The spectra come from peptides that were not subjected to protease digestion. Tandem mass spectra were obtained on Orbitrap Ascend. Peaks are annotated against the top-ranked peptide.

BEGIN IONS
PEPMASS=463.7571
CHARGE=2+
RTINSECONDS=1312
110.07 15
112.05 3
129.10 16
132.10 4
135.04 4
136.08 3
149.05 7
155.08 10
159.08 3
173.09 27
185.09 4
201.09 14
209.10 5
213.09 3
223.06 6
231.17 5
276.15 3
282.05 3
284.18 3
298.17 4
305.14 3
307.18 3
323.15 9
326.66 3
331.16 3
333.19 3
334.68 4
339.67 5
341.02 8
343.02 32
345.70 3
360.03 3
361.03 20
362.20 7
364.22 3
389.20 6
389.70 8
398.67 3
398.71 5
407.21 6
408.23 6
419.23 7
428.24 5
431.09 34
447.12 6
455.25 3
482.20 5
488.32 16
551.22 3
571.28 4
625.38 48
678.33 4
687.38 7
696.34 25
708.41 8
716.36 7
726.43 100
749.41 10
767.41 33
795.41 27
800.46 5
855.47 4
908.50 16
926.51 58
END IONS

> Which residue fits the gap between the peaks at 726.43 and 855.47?
Gap 129.04: glutamate (E), residue mass 129.04.

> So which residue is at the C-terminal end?
L/I (leucine or isoleucine).

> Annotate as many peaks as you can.
y1: 132.10
y2: 231.17
y4: 488.32
y5: 625.38
y6: 726.43
y7: 855.47
y7^2: 428.24
b2: 201.09
b6: 696.34
b7: 795.41
y6-H2O: 708.41
y7-H2O^2: 419.23
b6-H2O: 678.33
b6-H2O^2: 339.67
b7-H2O^2: 389.20
b7-NH3^2: 389.70
a2: 173.09
a7: 767.41
prec: 926.51
immonium H: 110.07

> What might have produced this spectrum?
{"AETHRTVL": "99%"}

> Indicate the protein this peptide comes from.
E3 ubiquitin-protein ligase HUWE1 (HUWE1, Q7Z6Z7), residues 3959 to 3966.

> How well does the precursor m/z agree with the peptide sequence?
Computed m/z 463.7563, giving +1.6 ppm error.

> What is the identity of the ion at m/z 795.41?
You are looking at b7 at m/z 795.41, which corresponds to the first 7 residues (AETHRTV), charge 1+.

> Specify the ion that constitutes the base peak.
Identity of m/z 726.43: y6 - the last 6 residues (THRTVL), charge 1+.